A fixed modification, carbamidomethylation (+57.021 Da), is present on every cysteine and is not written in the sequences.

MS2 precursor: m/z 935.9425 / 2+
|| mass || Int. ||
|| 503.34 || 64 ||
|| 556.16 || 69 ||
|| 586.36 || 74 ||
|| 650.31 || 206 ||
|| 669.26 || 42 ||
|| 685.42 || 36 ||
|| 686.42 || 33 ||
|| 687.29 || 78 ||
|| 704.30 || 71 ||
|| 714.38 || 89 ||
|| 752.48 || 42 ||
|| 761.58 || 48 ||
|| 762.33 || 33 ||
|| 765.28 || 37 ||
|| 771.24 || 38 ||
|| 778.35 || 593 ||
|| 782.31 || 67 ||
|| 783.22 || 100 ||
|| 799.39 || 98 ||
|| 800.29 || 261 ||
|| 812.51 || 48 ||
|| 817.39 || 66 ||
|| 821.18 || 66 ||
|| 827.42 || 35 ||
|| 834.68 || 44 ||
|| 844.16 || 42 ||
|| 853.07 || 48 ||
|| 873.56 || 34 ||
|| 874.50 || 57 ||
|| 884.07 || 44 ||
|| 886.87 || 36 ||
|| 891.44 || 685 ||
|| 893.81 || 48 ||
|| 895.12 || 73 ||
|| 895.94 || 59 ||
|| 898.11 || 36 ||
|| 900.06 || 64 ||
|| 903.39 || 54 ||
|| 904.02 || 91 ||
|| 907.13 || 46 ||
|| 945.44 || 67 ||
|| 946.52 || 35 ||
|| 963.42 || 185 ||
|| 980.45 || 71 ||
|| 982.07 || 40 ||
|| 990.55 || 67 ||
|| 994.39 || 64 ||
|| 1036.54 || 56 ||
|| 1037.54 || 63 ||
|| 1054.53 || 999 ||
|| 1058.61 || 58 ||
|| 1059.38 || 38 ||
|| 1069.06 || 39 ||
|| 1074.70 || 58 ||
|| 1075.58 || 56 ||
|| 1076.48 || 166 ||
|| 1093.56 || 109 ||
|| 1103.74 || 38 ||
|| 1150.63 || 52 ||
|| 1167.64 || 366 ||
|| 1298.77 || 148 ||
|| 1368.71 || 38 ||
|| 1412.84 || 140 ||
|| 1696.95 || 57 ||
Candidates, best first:
1. DNTQNMLYLQM[Oxidation]NTLR (confidence 99%)
Molecular formula: C77H127N23O27S2; Monoisotopic mass: 1869.8713 Da; Error: -0.5 ppm; Bond coverage: 8 of 14; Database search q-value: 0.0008; Stretches of unproven order: D1-Q4, N12-R15
Annotation: 1054.53 y8, 891.44 y7, 778.35 y6, 1167.64 y9, 800.29 b7-NH3, 650.31 y5, 963.42 b8-NH3, 1076.48 b9-NH3, 1298.77 y10, 1412.84 y11, 1093.56 b9, 799.39 b7-H2O, 687.29 b6-NH3, 704.30 b6, 980.45 b8, 556.16 b5-NH3, 817.39 b7, 503.34 y4, 1037.54 y8-NH3, 874.50 y7-NH3, 1036.54 y8-H2O, 1150.63 y9-NH3, 1368.71 b11, 873.56 y7-H2O

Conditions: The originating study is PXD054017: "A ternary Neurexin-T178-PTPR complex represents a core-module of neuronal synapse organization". Organisms in this study: Mus musculus and Rattus norvegicus. Conditions of this sample: material: brain membrane fraction; treatment: affinity purification with anti-NLGN3; method: Orbitrap Elite, CID top10. Proteins were cut into peptides with trypsin. Peptides were fragmented with CID. Fragment tolerance: 0.5 m/z.